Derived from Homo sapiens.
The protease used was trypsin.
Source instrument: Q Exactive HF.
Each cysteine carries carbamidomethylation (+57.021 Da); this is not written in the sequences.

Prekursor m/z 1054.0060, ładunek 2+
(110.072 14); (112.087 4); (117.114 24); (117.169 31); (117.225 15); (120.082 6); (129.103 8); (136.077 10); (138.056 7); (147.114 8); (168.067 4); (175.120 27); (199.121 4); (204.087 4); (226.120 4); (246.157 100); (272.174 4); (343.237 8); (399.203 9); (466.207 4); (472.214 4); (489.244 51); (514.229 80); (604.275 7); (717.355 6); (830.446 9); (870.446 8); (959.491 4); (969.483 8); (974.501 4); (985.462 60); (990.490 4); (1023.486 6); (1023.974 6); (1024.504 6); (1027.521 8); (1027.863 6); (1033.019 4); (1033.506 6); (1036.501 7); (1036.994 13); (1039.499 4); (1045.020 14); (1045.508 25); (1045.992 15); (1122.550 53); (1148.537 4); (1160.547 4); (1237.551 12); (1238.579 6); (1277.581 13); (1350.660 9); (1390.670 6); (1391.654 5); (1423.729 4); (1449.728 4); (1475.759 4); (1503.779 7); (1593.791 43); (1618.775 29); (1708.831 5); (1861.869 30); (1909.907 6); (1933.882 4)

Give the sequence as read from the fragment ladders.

From precursor m/z 1054.0060 and charge 2+, the neutral mass comes to 2105.997 Da.

Beginning at water plus a proton (19.018), read the y ions from the C-terminus:
y1 175.120: +156.102 = R
y2 246.157: +71.037 = A
y4 489.244: +243.087 = a gap consistent with D + Q, or E + N, or G + W
y5 604.275: +115.031 = D
y6 717.355: +113.080 = L/I
y7 830.446: +113.091 = L/I
y8 959.491: +129.045 = E
y9 1122.550: +163.059 = Y
y11 1350.660: +228.110 = a gap consistent with D + L/I, or E + V, or M + P
y12 1449.728: +99.068 = V
y14 1593.791: +144.063 = a gap consistent with G + S
y15 1708.831: +115.040 = D
Interval from the last y ion to the full peptide (MH+): 398.17 = an unread stretch

In the b series, reading runs from the N-terminus and begins at a proton (1.007):
b ion 199.121: +198.114 = a gap consistent with P + T
b ion 399.203: +200.082 = a gap consistent with A + E
b ion 514.229: +115.026 = D
b ion 870.446: +356.217 = an unread stretch
b ion 985.462: +115.016 = D
b ion 1148.537: +163.075 = Y
b ion 1277.581: +129.044 = E
b ion 1390.670: +113.089 = L/I
b ion 1618.775: +228.105 = a gap consistent with D + L/I, or E + V, or M + P, or N + N
b ion 1861.869: +243.094 = a gap consistent with D + Q, or E + N, or G + W
MH+ minus water minus the last b ion: 227.13 = a gap consistent with A + R, or L/I + N, or Q + V

The complement of y 1350.660 lies 113.09 from b 870.446: L/I

What the steps support is [gap 198.114][gap 200.082]D[gap 144.063]VLDYELLD[gap 243.094]AR; they leave the rest open. L is written for L/I.

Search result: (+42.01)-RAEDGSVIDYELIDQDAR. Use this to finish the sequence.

198.114 Da is (+42.01)-R, whose residues add up to 198.112.
200.082 Da is AE, whose residues add up to 200.080.
144.063 Da is GS, whose residues add up to 144.053.
243.094 Da is QD, whose residues add up to 243.086.
Peptide mass: 2105.987 Da (calculated).

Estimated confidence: 85%
What each peak is:
* 175.12 = y1
* 246.16 = y2
* 489.24 = y4
* 604.28 = y5
* 717.36 = y6
* 830.45 = y7
* 959.49 = y8
* 1122.55 = y9
* 1350.66 = y11
* 1449.73 = y12
* 1593.79 = y14
* 1708.83 = y15
* 199.12 = b1
* 399.20 = b3
* 514.23 = b4
* 870.45 = b8
* 985.46 = b9
* 1148.54 = b10
* 1277.58 = b11
* 1390.67 = b12
* 1618.78 = b14
* 1861.87 = b16
* 472.21 = y4-NH3
* 1045.02 = p-H2O 2+
* 1045.51 = p-NH3 2+
* 112.09 = imm(R-NH3)
* 136.08 = imm(Y)